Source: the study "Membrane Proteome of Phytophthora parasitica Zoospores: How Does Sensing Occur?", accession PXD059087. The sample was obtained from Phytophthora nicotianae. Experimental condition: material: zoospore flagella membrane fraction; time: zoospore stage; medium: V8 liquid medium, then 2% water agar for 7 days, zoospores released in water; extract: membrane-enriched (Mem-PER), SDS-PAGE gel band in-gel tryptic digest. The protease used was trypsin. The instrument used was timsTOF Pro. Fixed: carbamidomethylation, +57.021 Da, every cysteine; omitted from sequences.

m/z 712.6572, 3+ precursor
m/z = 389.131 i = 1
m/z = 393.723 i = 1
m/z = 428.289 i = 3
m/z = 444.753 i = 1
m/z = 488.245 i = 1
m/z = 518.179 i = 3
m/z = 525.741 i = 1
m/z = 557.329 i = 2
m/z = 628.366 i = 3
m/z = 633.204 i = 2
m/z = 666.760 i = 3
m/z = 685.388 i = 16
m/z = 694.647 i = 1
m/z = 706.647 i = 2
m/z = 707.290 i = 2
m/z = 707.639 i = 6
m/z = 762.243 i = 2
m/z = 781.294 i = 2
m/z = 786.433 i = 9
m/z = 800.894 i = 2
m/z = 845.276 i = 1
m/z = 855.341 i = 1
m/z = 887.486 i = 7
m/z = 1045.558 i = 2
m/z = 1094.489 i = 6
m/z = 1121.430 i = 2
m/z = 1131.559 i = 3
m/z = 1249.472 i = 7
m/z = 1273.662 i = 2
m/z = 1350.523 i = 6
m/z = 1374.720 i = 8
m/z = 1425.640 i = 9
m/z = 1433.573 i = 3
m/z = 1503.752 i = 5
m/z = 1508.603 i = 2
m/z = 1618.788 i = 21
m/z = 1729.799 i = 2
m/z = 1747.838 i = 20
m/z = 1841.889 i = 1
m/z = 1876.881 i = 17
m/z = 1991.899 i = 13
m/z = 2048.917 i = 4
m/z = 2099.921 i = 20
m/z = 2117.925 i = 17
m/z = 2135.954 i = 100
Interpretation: SGDEEDETK(+14.02)DETTGAEPLAK
Posterior probability: 80%
Alternatives: SGDEEDETKDE(+14.02)TTGAEPLAK (5%); other (15%)
The doubt is over which residue is modified.
Neutral mass: 2134.950 Da
Interpreted peaks for the first candidate:
389.131: b4
393.723: y8++
428.289: y4
518.179: b5
557.329: y5
628.366: y6
633.204: b6
666.760: b12-H2O++
685.388: y7
706.647: precursor-H2O+++
762.243: b7
786.433: y8
800.894: y15-H2O++
845.276: b8-H2O
887.486: y9
1131.559: y11
1249.472: b11
1273.662: y12
1350.523: b12
1374.720: y13
1433.573: b13-H2O
1503.752: y14
1508.603: b14
1618.788: y15
1729.799: y16-H2O
1747.838: y16
1876.881: y17
1991.899: y18
2048.917: y19
2135.954: precursor